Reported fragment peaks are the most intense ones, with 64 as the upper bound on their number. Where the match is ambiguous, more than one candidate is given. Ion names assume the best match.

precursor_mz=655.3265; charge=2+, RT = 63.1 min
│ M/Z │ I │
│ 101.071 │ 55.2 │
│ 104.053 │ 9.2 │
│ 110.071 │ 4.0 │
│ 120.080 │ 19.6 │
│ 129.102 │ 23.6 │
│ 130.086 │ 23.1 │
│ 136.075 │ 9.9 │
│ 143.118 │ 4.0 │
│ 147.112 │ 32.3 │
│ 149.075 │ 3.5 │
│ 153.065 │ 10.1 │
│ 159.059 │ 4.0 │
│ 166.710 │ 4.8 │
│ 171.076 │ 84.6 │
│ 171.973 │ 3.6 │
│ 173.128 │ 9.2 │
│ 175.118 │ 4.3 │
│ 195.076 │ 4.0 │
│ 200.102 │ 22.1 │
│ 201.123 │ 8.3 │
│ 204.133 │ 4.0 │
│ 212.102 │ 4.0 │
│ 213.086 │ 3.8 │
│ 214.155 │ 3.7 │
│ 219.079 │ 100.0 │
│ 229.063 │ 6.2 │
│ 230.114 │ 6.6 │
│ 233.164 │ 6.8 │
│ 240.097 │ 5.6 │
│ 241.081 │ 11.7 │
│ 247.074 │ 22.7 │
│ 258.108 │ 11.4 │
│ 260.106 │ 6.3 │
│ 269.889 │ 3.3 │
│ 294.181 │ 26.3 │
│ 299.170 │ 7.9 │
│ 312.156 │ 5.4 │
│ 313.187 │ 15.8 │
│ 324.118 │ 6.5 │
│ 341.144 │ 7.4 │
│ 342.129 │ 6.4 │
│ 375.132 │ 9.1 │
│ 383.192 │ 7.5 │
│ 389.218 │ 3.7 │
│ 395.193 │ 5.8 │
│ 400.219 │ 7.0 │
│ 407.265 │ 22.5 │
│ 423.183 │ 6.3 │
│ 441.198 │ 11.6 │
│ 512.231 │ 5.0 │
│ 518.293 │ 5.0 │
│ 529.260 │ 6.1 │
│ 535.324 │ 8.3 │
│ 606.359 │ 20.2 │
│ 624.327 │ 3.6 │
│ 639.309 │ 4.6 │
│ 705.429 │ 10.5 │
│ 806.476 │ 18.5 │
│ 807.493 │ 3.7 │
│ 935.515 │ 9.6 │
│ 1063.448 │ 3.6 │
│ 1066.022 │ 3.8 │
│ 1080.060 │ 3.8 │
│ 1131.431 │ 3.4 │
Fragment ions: 147.112 y1 +K; 294.181 y2 +F; 407.265 y3 +L; 535.324 y4 +Q; 606.359 y5 +A; 705.429 y6 +V; 806.476 y7 +T; 935.515 y8 +E; 247.074 b2 +DM; 375.132 b3 +Q; 129.102 y1-H2O; 130.086 y1-NH3; 518.293 y4-NH3; 229.063 b2-H2O; 219.079 a2; 173.128 int(TV-CO); 200.102 int(AQ); 201.123 int(TV); 230.114 int(QE-CO); 240.097 int(QE-H2O); 258.108 int(QE); 260.106 int(MQ); 299.170 int(VAQ); 313.187 int(AQL); 389.218 int(QLF); 400.219 int(TVAQ); 101.071 immonium Q; 104.053 immonium M; 120.080 immonium F
Hits:
1. DMQETVAQLFK: 99%
Calculated mass: 1308.6384 Da
Taxon: Homo sapiens

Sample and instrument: The sample under study is from Homo sapiens. Conditions of this sample: clinical group: histologically normal; time: adult; material: platelets; extract: basic reversed-phase peptide fractionation; method: basic reversed-phase fractionation, LTQ Orbitrap Velos; fraction: 18. Fragment ions were generated by HCD.